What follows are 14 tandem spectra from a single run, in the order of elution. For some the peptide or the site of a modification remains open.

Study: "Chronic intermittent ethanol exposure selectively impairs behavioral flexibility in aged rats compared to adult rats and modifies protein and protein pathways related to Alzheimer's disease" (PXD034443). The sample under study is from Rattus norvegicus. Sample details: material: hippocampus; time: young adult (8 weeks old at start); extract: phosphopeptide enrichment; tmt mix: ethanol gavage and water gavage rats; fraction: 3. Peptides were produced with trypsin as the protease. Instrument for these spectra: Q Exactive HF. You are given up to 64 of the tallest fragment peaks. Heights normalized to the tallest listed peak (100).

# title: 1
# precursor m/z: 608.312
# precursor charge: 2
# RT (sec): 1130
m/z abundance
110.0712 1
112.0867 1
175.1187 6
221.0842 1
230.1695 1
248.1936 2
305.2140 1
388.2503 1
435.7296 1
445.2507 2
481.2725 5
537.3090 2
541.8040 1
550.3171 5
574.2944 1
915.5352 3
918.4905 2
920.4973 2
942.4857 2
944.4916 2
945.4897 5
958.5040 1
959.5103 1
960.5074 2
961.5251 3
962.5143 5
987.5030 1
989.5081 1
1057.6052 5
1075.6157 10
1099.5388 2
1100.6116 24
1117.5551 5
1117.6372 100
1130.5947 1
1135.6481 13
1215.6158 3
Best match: [+304.2071]-T[+79.9663]REGNVR
Conf.: probable, 90%
Peak assignments: {"112.0867": "imm. R-NH3", "175.1187": "y1", "305.2140": "cleaved tag", "445.2507": "y4", "574.2944": "y5", "1215.6158": "parent"}

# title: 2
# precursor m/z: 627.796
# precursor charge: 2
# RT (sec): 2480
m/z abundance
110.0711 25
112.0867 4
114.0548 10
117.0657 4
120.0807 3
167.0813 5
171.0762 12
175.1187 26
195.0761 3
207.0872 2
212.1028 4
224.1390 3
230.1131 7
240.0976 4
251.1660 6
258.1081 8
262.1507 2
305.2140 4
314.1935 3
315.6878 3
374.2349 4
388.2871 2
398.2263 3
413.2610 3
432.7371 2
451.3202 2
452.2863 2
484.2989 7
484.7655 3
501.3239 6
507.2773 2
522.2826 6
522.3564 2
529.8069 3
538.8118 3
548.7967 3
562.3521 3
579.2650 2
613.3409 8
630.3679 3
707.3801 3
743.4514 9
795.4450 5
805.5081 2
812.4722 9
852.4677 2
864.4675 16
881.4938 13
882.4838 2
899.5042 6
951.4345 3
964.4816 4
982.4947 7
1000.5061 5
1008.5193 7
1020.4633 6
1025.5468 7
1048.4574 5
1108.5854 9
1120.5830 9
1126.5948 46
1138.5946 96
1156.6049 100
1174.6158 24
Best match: [+42.0106]-AGSSS[+79.9663]LEAVRR
Conf.: probable, 90%
Alternatives: [+42.0106]-AGSS[+79.9663]SLEAVRR - unlikely, 10%
Peak assignments for the leading candidate: {"112.0867": "imm. R-NH3", "114.0548": "b1", "171.0762": "b2", "175.1187": "y1", "230.1131": "a3", "240.0976": "b3-H2O", "258.1081": "b3", "314.1935": "y2-NH3", "315.6878": "y5++", "413.2610": "y3-NH3", "484.2989": "y4-NH3", "501.3239": "y4", "522.2826": "y10-H3PO4++", "613.3409": "y5-NH3", "630.3679": "y5", "743.4514": "y6", "812.4722": "y7-H3PO4", "899.5042": "y8-H3PO4", "982.4947": "b10-H3PO4"}

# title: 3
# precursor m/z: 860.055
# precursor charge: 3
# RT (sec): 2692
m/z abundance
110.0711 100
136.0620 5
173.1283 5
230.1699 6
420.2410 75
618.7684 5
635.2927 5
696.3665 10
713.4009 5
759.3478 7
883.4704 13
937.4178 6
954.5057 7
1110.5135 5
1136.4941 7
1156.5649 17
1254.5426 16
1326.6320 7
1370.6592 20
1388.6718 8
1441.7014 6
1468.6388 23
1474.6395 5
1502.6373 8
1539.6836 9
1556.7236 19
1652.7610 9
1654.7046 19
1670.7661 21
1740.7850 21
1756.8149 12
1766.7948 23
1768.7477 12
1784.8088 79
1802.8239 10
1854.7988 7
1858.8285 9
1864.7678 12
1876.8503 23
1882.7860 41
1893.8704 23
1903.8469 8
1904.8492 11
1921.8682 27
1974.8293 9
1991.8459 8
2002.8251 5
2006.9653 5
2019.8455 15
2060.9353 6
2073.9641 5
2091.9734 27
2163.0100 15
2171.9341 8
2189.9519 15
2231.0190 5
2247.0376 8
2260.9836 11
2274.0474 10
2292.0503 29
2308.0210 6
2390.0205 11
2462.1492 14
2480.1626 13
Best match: [+304.2071]-DHRTS[+79.9663]ASDVDADNNHLGAEVA
Conf.: possible, 55%
Alternatives: [+304.2071]-DHRTSAS[+79.9663]DVDADNNHLGAEVA - unlikely, 25%; [+304.2071]-DHRT[+79.9663]SASDVDADNNHLGAEVA - unlikely, 15%
Peak assignments for the leading candidate: {"110.0711": "imm. H", "420.2410": "b1", "618.7684": "b8-H2O++", "696.3665": "y7", "713.4009": "b3", "883.4704": "b5-H3PO4", "954.5057": "b6-H3PO4", "1110.5135": "y11", "1156.5649": "b8-H3PO4", "1254.5426": "b8", "1370.6592": "b10-H3PO4", "1441.7014": "b11-H3PO4", "1468.6388": "b10", "1539.6836": "b11", "1556.7236": "b12-H3PO4", "1654.7046": "b12", "1670.7661": "b13-H3PO4", "1768.7477": "b13", "1784.8088": "b14-H3PO4", "1854.7988": "a14", "1864.7678": "b14-H2O", "1882.7860": "b14", "1921.8682": "b15-H3PO4", "1991.8459": "a15", "2002.8251": "b15-NH3", "2019.8455": "b15", "2060.9353": "y20-H3PO4", "2091.9734": "b17-H3PO4", "2163.0100": "b18-H3PO4", "2171.9341": "b17-H2O", "2189.9519": "b17", "2260.9836": "b18", "2292.0503": "b19-H3PO4", "2390.0205": "b19"}

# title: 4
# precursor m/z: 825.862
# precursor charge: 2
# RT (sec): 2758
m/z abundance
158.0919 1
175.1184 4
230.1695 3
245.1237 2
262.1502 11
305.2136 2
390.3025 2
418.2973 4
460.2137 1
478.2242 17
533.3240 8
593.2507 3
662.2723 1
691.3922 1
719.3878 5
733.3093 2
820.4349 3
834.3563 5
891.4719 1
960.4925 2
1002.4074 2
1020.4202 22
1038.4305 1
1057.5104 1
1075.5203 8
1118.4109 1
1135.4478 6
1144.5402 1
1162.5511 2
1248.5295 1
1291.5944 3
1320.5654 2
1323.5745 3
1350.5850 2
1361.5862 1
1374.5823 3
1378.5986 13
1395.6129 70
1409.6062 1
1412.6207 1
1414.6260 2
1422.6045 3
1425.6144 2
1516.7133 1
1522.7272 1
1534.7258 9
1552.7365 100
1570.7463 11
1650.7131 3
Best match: [+304.2071]-LDGETAS[+79.9663]DSESR
Conf.: confident, 99%
Peak assignments: {"158.0919": "y1-NH3", "175.1184": "y1", "245.1237": "y2-NH3", "262.1502": "y2", "305.2136": "cleaved tag", "390.3025": "a1", "418.2973": "b1", "460.2137": "y4-H2O", "478.2242": "y4", "533.3240": "b2", "593.2507": "y5", "662.2723": "y6-H3PO4", "691.3922": "a4", "719.3878": "b4", "733.3093": "y7-H3PO4", "820.4349": "b5", "834.3563": "y8-H3PO4", "891.4719": "b6", "960.4925": "b7-H3PO4", "1020.4202": "y10-H3PO4", "1075.5203": "b8-H3PO4", "1135.4478": "y11-H3PO4", "1162.5511": "b9-H3PO4", "1291.5944": "b10-H3PO4", "1650.7131": "parent"}

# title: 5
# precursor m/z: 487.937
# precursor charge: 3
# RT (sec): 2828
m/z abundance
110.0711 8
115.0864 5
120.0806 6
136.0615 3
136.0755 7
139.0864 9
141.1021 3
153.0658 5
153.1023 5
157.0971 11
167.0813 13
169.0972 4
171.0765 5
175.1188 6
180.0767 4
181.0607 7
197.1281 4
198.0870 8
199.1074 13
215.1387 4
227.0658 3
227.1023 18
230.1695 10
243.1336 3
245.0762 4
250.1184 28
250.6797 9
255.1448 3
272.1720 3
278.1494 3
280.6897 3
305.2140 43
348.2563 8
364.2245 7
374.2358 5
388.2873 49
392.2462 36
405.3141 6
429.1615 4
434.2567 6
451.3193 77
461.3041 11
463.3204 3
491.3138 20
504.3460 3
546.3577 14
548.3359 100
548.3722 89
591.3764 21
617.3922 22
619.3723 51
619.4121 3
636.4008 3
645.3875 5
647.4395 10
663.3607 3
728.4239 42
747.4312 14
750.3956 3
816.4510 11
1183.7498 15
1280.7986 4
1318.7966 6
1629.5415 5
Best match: [+304.2071]-SVGAQS[+79.9663]PK[+304.2071]
Conf.: confident, 99%
Peak assignments: {"157.0971": "int(VG)", "305.2140": "cleaved tag", "392.2462": "b1", "451.3193": "y1", "463.3204": "a2", "491.3138": "b2", "548.3359": "b3", "548.3722": "y2", "591.3764": "a4", "617.3922": "y3-H3PO4", "619.3723": "b4", "747.4312": "b5", "816.4510": "b6-H3PO4"}

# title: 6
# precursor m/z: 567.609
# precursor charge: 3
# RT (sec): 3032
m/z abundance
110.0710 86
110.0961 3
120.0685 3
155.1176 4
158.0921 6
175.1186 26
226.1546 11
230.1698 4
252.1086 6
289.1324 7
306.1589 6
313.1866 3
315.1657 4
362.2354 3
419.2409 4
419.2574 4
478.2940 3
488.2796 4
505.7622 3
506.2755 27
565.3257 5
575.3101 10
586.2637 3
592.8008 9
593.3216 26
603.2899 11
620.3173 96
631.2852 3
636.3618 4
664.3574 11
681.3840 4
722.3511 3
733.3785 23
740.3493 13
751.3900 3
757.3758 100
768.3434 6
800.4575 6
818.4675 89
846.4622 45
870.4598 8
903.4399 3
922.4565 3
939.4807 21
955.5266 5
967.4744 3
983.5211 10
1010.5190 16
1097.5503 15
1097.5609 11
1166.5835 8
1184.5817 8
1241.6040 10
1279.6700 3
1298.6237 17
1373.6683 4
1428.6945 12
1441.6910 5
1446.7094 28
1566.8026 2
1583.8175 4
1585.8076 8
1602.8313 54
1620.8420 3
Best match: [+304.2071]-GGSSAS[+79.9663]LHNSLMR
Conf.: confident, 99%
Peak assignments: {"110.0710": "imm. H", "158.0921": "y1-NH3", "175.1186": "y1", "252.1086": "int(HN)", "289.1324": "y2-NH3", "306.1589": "y2", "315.1657": "int(NSL)", "362.2354": "b1", "419.2409": "y3", "419.2574": "b2", "478.2940": "a3", "488.2796": "b3-H2O", "505.7622": "y9-H3PO4++", "506.2755": "y4", "565.3257": "a4", "575.3101": "b4-H2O", "592.8008": "b10-H3PO4++", "593.3216": "b4", "603.2899": "y5-NH3", "620.3173": "y5", "636.3618": "a5", "664.3574": "b5", "733.3785": "b6-H3PO4", "740.3493": "y6-NH3", "757.3758": "y6", "846.4622": "b7-H3PO4", "870.4598": "y7", "939.4807": "y8-H3PO4", "983.5211": "b8-H3PO4", "1010.5190": "y9-H3PO4", "1097.5503": "y10-H3PO4", "1097.5609": "b9-H3PO4", "1241.6040": "y12-H3PO4"}

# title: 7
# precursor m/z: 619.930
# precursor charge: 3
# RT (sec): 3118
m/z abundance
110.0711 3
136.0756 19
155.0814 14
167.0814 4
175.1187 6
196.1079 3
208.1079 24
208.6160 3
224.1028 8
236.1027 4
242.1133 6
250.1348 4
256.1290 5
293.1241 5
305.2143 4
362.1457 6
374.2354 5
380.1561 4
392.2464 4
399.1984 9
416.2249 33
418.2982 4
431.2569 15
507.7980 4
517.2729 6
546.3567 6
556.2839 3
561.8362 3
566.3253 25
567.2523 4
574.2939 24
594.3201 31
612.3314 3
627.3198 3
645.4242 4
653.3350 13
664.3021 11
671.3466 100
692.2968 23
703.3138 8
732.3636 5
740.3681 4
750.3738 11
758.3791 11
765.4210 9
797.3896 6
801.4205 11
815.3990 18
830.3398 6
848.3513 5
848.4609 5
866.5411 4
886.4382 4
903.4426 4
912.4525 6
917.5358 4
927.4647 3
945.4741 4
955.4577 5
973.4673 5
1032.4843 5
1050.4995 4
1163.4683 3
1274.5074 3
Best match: [+304.2071]-S[+79.9663]GYSS[+79.9663]PGSPGTPGSR
Conf.: likely, 70%
Alternatives: [+304.2071]-S[+79.9663]GYS[+79.9663]SPGSPGTPGSR - unlikely, 15%; [+304.2071]-SGYS[+79.9663]S[+79.9663]PGSPGTPGSR - unlikely, 10%
Peak assignments for the leading candidate: {"136.0756": "imm. Y", "155.0814": "int(PG)", "175.1187": "y1", "208.6160": "y4++", "224.1028": "int(PGS-H2O)", "242.1133": "int(PGS)", "250.1348": "y5-H2O++", "256.1290": "int(PGT)", "305.2143": "cleaved tag", "399.1984": "y4-NH3", "416.2249": "y4", "431.2569": "b2-H3PO4", "517.2729": "y5", "556.2839": "y6-H2O", "574.2939": "y6", "594.3201": "b3-H3PO4", "653.3350": "y7-H2O", "664.3021": "a3", "671.3466": "y7", "692.2968": "b3", "740.3681": "y8-H2O", "758.3791": "y8", "797.3896": "y9-H2O", "815.3990": "y9", "848.3513": "b5-H3PO4", "912.4525": "y10"}

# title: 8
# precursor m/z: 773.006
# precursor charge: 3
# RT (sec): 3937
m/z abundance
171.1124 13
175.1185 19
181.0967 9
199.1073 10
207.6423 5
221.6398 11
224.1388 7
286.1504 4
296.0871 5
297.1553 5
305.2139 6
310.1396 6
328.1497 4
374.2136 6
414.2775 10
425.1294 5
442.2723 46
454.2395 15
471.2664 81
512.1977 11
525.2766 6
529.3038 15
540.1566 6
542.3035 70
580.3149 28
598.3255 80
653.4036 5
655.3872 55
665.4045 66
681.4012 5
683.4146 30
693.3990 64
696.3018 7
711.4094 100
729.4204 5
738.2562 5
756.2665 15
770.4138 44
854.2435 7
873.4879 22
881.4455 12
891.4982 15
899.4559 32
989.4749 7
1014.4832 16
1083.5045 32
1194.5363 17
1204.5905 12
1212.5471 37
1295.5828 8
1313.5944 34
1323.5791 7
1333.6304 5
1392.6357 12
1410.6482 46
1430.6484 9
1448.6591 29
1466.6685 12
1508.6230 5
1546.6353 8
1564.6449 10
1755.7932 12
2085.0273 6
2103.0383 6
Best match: [+304.2071]-HSS[+79.9663]LPTES[+79.9663]DEDIAPAQR
Conf.: confident, 98%
Peak assignments: {"171.1124": "int(PT-CO)", "175.1185": "y1", "181.0967": "int(PT-H2O)", "199.1073": "int(PT)", "221.6398": "b1++", "286.1504": "y2-NH3", "297.1553": "int(PAQ)", "305.2139": "cleaved tag", "310.1396": "int(PTE-H2O)", "328.1497": "int(PTE)", "374.2136": "y3", "414.2775": "a1", "442.2723": "b1", "454.2395": "y4-NH3", "471.2664": "y4", "525.2766": "y5-NH3", "529.3038": "b2", "542.3035": "y5", "598.3255": "b3-H3PO4", "655.3872": "y6", "696.3018": "b3", "711.4094": "b4-H3PO4", "770.4138": "y7", "881.4455": "y8-H2O", "899.4559": "y8", "989.4749": "b6-H2O", "1014.4832": "y9", "1083.5045": "y10-H3PO4", "1212.5471": "y11-H3PO4", "1313.5944": "y12-H3PO4", "1410.6482": "y13-H3PO4", "1508.6230": "y13", "1564.6449": "b11-H3PO4"}

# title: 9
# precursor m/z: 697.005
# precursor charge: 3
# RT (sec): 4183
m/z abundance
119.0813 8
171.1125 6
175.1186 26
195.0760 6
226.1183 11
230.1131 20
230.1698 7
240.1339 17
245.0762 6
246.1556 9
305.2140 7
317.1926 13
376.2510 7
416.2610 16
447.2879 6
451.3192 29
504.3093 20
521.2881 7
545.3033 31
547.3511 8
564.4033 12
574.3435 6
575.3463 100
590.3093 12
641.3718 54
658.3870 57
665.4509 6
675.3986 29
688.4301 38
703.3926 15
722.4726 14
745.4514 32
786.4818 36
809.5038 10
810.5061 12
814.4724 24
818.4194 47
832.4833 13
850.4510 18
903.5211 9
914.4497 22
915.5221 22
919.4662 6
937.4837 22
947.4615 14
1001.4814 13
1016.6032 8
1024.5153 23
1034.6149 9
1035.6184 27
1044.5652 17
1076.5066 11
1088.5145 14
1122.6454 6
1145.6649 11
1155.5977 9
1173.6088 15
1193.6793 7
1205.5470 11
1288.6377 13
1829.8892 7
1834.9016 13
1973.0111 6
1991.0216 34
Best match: [+304.2071]-AAGALGSASSGS[+79.9663]M[+15.9949]PNLAAR
Conf.: probable, 90%
Alternatives: [+304.2071]-AAGALGSASS[+79.9663]GSM[+15.9949]PNLAAR - unlikely, 10%
Peak assignments for the leading candidate: {"175.1186": "y1", "246.1556": "y2", "305.2140": "cleaved tag", "317.1926": "y3", "376.2510": "b1", "447.2879": "b2", "504.3093": "b3", "547.3511": "a4", "575.3463": "b4", "641.3718": "y6", "688.4301": "b5", "745.4514": "b6", "814.4724": "b7-H2O", "832.4833": "b7", "903.5211": "b8", "914.4497": "y9-H3PO4", "1001.4814": "y10-H3PO4", "1088.5145": "y11-H3PO4"}

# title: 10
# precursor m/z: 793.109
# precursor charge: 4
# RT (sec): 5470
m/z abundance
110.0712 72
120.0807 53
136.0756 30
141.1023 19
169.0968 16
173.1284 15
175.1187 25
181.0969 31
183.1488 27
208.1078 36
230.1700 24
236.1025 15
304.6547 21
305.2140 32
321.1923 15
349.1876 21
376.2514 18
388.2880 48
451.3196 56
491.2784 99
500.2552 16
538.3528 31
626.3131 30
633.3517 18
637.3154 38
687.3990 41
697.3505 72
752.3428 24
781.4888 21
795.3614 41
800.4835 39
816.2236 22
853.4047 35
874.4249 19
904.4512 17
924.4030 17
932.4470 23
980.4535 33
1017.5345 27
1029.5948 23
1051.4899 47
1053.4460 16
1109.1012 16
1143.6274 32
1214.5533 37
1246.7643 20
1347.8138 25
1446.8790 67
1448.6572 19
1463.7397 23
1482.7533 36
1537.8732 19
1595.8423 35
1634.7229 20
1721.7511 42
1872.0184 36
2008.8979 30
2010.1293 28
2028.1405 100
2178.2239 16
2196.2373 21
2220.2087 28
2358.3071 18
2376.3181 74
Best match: [+304.2071]-SSM[+15.9949]ASS[+79.9663]PISSISADSFYADIDHHTSR
Conf.: likely, 70%
Alternatives: [+304.2071]-SSM[+15.9949]AS[+79.9663]SPISSISADSFYADIDHHTSR - unlikely, 25%
Peak assignments for the leading candidate: {"110.0712": "imm. H", "120.0807": "imm. F", "136.0756": "imm. Y", "175.1187": "y1", "305.2140": "cleaved tag", "500.2552": "y4", "626.3131": "b3", "633.3517": "b4-CH4SO", "637.3154": "y5", "697.3505": "b4", "752.3428": "y6", "853.4047": "b6-H3PO4", "980.4535": "y8", "1051.4899": "y9", "1214.5533": "y10", "1448.6572": "b11", "1634.7229": "y14", "1721.7511": "b14", "2008.8979": "y18"}

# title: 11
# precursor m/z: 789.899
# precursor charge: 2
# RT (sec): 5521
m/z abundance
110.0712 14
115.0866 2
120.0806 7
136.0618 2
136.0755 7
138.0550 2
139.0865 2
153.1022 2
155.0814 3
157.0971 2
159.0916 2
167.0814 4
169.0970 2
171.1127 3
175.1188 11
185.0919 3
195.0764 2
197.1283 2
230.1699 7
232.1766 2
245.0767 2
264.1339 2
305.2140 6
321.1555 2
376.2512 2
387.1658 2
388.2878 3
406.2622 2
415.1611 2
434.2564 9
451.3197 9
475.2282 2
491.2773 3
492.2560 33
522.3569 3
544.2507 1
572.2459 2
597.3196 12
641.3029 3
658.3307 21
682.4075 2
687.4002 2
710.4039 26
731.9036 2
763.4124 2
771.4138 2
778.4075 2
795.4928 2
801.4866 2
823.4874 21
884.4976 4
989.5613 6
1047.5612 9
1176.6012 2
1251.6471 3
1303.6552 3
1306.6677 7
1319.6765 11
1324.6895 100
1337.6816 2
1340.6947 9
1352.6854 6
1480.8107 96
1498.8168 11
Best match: [+304.2071]-EYIIPS[+79.9663]PGYR
Conf.: confident, 99%
Peak assignments: {"136.0755": "imm. Y", "175.1188": "y1", "305.2140": "cleaved tag", "321.1555": "y2-NH3", "406.2622": "a1", "434.2564": "b1", "475.2282": "y4-NH3", "492.2560": "y4", "597.3196": "b2", "658.3307": "y6-H3PO4", "682.4075": "a3", "710.4039": "b3", "771.4138": "y7-H3PO4", "795.4928": "a4", "823.4874": "b4", "884.4976": "y8-H3PO4", "989.5613": "b6-H3PO4", "1047.5612": "y9-H3PO4"}

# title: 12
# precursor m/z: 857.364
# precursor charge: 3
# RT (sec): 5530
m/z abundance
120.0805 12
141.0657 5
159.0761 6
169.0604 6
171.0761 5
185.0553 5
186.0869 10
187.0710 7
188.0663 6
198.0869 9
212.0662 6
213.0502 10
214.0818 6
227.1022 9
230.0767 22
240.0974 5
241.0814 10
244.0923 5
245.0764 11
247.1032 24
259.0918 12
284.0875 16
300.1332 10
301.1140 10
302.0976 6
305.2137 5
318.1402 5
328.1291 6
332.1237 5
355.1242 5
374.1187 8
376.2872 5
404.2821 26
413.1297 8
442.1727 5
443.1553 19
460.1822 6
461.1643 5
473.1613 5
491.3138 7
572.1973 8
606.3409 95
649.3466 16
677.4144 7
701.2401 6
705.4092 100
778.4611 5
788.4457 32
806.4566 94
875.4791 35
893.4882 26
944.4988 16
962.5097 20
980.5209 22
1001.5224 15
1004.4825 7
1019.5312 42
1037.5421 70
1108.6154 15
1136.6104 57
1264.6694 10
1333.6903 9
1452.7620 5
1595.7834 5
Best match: [+304.2071]-VSDVTSSGVQS[+79.9663]FDEEEGDANN
Conf.: confident, 99%
Peak assignments: {"120.0805": "imm. F", "159.0761": "int(EG-CO)", "169.0604": "int(EG-H2O)", "186.0869": "int(AN)", "187.0710": "int(EG)", "230.0767": "y2-NH3", "241.0814": "int(EE-H2O)", "244.0923": "int(GDA)", "245.0764": "int(DE)", "247.1032": "y2", "259.0918": "int(EE)", "284.0875": "int(EGD-H2O)", "301.1140": "y3-NH3", "302.0976": "int(EGD)", "305.2137": "cleaved tag", "318.1402": "y3", "374.1187": "int(DEE)", "376.2872": "a1", "404.2821": "b1", "473.1613": "y5-NH3", "491.3138": "b2", "606.3409": "b3", "677.4144": "a4", "705.4092": "b4", "778.4611": "a5", "788.4457": "b5-H2O", "806.4566": "b5", "875.4791": "b6-H2O", "893.4882": "b6", "962.5097": "b7-H2O", "980.5209": "b7", "1019.5312": "b8-H2O", "1037.5421": "b8", "1108.6154": "a9", "1136.6104": "b9", "1264.6694": "b10", "1333.6903": "b11-H3PO4", "1595.7834": "b13-H3PO4"}

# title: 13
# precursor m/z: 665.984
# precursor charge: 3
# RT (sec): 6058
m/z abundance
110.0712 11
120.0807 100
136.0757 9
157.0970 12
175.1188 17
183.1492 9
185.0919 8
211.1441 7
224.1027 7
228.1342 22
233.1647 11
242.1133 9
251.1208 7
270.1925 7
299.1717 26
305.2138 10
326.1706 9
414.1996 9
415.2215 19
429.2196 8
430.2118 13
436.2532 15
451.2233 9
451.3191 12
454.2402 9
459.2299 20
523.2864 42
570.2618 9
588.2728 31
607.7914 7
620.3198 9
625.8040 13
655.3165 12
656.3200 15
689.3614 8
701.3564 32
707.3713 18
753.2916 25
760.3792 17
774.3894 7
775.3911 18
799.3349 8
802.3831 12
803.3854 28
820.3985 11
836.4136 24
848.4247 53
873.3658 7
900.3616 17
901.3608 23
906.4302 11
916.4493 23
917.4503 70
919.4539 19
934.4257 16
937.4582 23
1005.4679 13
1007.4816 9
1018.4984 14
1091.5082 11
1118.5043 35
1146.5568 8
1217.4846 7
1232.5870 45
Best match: [+304.2071]-MSPSETLFLES[+79.9663]TNR
Conf.: likely, 75%
Alternatives: [+304.2071]-MSPSETLFLEST[+79.9663]NR - unlikely, 25%
Peak assignments for the leading candidate: {"120.0807": "imm. F", "175.1188": "y1", "305.2138": "cleaved tag", "436.2532": "b1", "459.2299": "y4-H3PO4", "523.2864": "b2", "588.2728": "y5-H3PO4", "689.3614": "b4-H2O", "701.3564": "y6-H3PO4", "707.3713": "b4", "799.3349": "y6", "836.4136": "b5", "848.4247": "y7-H3PO4", "919.4539": "b6-H2O", "937.4582": "b6"}

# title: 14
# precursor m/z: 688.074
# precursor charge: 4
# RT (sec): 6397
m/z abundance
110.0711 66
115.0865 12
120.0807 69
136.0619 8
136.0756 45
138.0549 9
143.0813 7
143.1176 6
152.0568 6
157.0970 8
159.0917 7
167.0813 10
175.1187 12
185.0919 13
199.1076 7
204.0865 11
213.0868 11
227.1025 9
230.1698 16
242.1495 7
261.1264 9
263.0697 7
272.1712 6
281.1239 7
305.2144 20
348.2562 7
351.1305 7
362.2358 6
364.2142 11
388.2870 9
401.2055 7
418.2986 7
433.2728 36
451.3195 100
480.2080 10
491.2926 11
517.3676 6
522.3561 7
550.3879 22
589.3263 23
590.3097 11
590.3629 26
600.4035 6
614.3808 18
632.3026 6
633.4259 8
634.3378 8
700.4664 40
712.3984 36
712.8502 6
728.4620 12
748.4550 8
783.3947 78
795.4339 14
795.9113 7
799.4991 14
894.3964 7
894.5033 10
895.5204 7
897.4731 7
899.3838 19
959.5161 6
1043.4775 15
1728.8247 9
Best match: [+304.2071]-GASS[+79.9663]PDMEPSYGGGLFDM[+15.9949]VK[+304.2071]
Conf.: likely, 70%
Alternatives: [+304.2071]-GAS[+79.9663]SPDMEPSYGGGLFDM[+15.9949]VK[+304.2071] - unlikely, 15%
Peak assignments for the leading candidate: {"120.0807": "imm. F", "136.0756": "imm. Y", "305.2144": "cleaved tag", "362.2358": "b1", "433.2728": "b2", "451.3195": "y1", "550.3879": "y2", "589.3263": "b4-H3PO4", "633.4259": "y3-CH4SO", "748.4550": "y4-CH4SO", "795.9113": "y12++", "895.5204": "y5-CH4SO", "899.3838": "b6", "959.5161": "y5"}